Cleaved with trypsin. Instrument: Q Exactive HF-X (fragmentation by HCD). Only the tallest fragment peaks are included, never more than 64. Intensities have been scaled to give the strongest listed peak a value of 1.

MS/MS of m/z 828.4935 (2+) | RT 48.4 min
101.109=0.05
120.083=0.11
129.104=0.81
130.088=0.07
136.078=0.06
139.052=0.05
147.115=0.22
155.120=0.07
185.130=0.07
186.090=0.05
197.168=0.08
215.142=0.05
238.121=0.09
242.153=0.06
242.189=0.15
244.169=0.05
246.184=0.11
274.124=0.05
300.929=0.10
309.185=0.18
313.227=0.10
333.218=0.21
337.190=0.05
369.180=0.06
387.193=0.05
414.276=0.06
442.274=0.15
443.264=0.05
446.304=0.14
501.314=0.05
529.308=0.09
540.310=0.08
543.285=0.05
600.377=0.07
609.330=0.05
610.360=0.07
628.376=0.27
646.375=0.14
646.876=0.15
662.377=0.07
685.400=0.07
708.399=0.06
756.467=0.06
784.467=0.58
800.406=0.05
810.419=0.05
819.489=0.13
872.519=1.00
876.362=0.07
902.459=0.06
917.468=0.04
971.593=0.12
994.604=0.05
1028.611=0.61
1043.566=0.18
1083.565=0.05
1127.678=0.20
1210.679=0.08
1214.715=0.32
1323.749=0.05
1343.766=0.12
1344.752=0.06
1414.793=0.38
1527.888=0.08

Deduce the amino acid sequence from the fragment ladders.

With a charge of 2+, the precursor at m/z 828.4935 amounts to 1654.972 Da as a neutral molecule.

y series | from C-terminus | start H2O + H+ (19.018):
y1 147.115: +128.097 = K
y2 246.184: +99.069 = V
y3 333.218: +87.034 = S
y4 446.304: +113.086 = L/I
y6 662.377: +216.073 = a gap that fits D + T, or E + S (order open)
y8 872.519: +210.142 = a gap that fits L/I + P (order open)
y9 971.593: +99.074 = V
y10 1028.611: +57.018 = G
y11 1127.678: +99.067 = V
y12 1214.715: +87.037 = S
y13 1343.766: +129.051 = E
y14 1414.793: +71.027 = A
y15 1527.888: +113.095 = L/I
The whole peptide (MH+) lies 128.09 above the last y ion, matching K

b series, N-terminal residue first, counted from a proton (1.007):
b2 242.189: +241.182 = a gap that fits K + L/I (order open)
b3 313.227: +71.038 = A
b4 442.274: +129.047 = E
b5 529.308: +87.034 = S
b6 628.376: +99.068 = V
b7 685.400: +57.024 = G
b8 784.467: +99.067 = V
b10 994.604: +210.137 = a gap that fits L/I + P (order open)
b12 1210.679: +216.075 = a gap that fits C + L/I, or D + T, or E + S (order open)

Result: KLAESVGV<gap 210.137><gap 216.075>LSVK, incomplete where a mass is shown. L is written for L/I.

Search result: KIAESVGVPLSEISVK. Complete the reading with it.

PL accounts for the 210.137 gap (calc. 210.137).
SE accounts for the 216.075 gap (calc. 216.075).
Whole peptide: calculated 1654.951 Da, measured 1654.972.

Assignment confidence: very strong
Assignments: 147.115 -> y1, 246.184 -> y2, 333.218 -> y3, 446.304 -> y4, 662.377 -> y6, 872.519 -> y8, 971.593 -> y9, 1028.611 -> y10, 1127.678 -> y11, 1214.715 -> y12, 1343.766 -> y13, 1414.793 -> y14, 1527.888 -> y15, 242.189 -> b2, 313.227 -> b3, 442.274 -> b4, 529.308 -> b5, 628.376 -> b6, 685.400 -> b7, 784.467 -> b8, 994.604 -> b10, 1210.679 -> b12, 129.104 -> y1-H2O, 130.088 -> y1-NH3, 610.360 -> b6-H2O, 101.109 -> a1, 414.276 -> a4, 600.377 -> a6, 756.467 -> a8, 819.489 -> p-H2O^2, 185.130 -> IA internal, 387.193 -> AESV internal, 540.310 -> PLSEI internal